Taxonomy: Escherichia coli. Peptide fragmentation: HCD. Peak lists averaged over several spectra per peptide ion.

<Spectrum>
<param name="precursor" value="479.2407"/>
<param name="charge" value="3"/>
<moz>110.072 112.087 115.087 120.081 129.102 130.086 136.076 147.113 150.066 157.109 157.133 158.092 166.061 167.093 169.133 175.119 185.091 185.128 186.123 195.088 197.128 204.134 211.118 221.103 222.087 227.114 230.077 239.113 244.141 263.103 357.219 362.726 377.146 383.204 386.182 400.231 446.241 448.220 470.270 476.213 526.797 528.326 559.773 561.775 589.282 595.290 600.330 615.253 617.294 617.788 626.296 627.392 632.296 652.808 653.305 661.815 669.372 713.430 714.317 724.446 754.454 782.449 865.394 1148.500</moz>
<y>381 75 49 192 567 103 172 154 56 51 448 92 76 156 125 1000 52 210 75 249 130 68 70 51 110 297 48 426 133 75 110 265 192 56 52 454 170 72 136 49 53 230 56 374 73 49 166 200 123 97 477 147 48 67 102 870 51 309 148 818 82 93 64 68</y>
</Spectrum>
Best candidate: IAETRFENYHR
Posterior probability: 99%
PTMs: none
Share of listed intensity explained: 41%
Source protein: Small ribosomal subunit biogenesis GTPase RsgA (rsgA, P39286)
Matched peaks: y1 175.119, y4 589.282, y6 865.394, y8^2+ 561.775, y9^2+ 626.296, y10^2+ 661.815, b2 185.128, y1-H2O 157.109, y1-NH3 158.092, y9-H2O^2+ 617.294, y9-NH3^2+ 617.788, y10-H2O^2+ 652.808, y10-NH3^2+ 653.305, a2 157.133, imm(H) 110.072, imm(R-NH3) 112.087, imm(F) 120.081, imm(Y) 136.076